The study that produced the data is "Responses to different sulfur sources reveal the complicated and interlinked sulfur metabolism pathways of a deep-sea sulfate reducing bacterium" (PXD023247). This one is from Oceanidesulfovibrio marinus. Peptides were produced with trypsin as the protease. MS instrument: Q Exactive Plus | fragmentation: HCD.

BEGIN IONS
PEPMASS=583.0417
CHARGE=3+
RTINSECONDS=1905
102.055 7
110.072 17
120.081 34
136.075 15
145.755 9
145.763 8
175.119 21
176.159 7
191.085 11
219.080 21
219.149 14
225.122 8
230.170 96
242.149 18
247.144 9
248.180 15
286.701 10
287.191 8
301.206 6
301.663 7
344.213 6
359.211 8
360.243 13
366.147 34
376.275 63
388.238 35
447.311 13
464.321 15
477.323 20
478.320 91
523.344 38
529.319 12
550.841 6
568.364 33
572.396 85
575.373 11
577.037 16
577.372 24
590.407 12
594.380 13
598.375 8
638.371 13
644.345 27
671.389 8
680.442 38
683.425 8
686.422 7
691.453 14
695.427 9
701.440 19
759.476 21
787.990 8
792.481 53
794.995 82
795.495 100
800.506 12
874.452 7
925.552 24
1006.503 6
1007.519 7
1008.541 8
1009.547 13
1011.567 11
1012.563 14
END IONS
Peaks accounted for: imm F 120.081, intact tag 230.170, b1 287.191, a2 360.243, y1 376.275, b2 388.238, y2 447.311, b5^2+ 478.320, b7-H2O^2+ 568.364, y6^2+ 575.373, precursor-H2O^3+ 577.037, b7^2+ 577.372, y3 594.380, b4 598.375, y8^2+ 680.442, b9^2+ 686.422, y4 695.427, y5 792.481
Candidate peptides: {"(tmt)-GTPIK(tmt)PTFAK(tmt)": 0.99}
PTMs: a TMT 6/10/11-plex tag on the N-terminus, a TMT 6/10/11-plex tag on K5 and a TMT 6/10/11-plex tag on K10
Matched intensity: 40%
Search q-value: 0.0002
Measured neutral mass: 1746.103 Da